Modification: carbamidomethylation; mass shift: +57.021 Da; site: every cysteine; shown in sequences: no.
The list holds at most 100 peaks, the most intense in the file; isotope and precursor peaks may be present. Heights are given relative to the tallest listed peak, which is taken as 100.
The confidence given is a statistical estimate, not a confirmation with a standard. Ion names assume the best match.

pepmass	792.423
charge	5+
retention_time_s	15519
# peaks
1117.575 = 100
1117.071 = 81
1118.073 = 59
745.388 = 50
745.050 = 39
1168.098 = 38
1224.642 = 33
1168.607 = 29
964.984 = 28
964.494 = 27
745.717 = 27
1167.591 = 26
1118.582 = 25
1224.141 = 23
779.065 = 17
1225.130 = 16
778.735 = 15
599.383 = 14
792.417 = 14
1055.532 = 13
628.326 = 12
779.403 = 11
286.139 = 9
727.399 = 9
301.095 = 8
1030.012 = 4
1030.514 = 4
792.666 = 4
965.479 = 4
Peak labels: 599.383: y(5), 1117.071: y(19)²⁺, 745.050: y(19)³⁺, 1167.591: y(20)²⁺ +T, 778.735: y(20)³⁺, 1224.141: y(21)²⁺ +L, 286.139: b(3) +VAD, 628.326: b(7), 727.399: b(8) +V, 1055.532: b(12), 792.417: precursor⁵⁺, 745.388: y(19)³⁺ iso1, 745.717: y(19)³⁺ iso2, 779.065: y(20)³⁺ iso1, 779.403: y(20)³⁺ iso2, 1117.575: y(19)²⁺ iso1, 1118.073: y(19)²⁺ iso2, 1118.582: y(19)²⁺ iso3, 1168.098: y(20)²⁺ iso1, 1168.607: y(20)²⁺ iso2, 1224.642: y(21)²⁺ iso1
Ranked matches:
- VADVATAVAAADLVMILTPDEFQGALYKNEIEPNIKK (60%)
Observed mass: 3957.079 Da

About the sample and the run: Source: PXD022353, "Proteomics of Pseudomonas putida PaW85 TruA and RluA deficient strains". The material is from Pseudomonas putida KT2440. Proteins were digested with trypsin. Run on LTQ Orbitrap XL.